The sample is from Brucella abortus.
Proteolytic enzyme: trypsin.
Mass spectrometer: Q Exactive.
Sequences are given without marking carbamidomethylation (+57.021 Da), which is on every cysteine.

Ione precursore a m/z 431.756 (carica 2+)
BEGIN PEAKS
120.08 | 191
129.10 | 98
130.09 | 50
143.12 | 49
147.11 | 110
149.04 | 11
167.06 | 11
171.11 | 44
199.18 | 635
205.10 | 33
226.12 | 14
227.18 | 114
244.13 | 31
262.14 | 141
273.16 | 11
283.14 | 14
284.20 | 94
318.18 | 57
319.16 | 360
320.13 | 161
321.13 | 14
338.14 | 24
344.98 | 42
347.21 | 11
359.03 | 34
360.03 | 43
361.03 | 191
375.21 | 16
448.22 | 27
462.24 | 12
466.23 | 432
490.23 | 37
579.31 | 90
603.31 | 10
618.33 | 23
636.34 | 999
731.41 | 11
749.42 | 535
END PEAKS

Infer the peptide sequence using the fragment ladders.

The precursor ion (m/z 431.756, charge 2+) has a neutral mass of 861.497 Da.

y fragments, read from the C-terminus, starting with one water and one proton (19.018):
y1 147.11: +128.09 = K
y2 262.14: +115.03 = D
y3 319.16: +57.02 = G
y4 466.23: +147.07 = F
y5 579.31: +113.08 = L/I
y6 636.34: +57.03 = G
y7 749.42: +113.08 = L/I
Beyond the last y ion, up to the whole peptide (MH+): 113.08 = L/I

b-ion series, N-terminus onward, starting at 1.007 (a proton):
b2 227.18: +226.17 = possibly L/I + L/I
b3 284.20: +57.02 = G

Spectrum assigned to ILGLFGDK (calc. 861.496 Da). The mass differences alone cannot distinguish L from I.

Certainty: 99%
Interpreted peaks: F immonium (120.08); y(1)-H2O (129.10); y(1)-NH3 (130.09); int LG-CO (143.12); y(1) (147.11); int LG (171.11); a(2) (199.18); int FG (205.10); b(2) (227.18); y(2)-H2O (244.13); y(2) (262.14); b(3) (284.20); int GLF (318.18); y(3) (319.16); int GLFG (375.21); y(4)-H2O (448.22); y(4) (466.23); y(5) (579.31); y(6)-H2O (618.33); y(6) (636.34); y(7)-H2O (731.41); y(7) (749.42)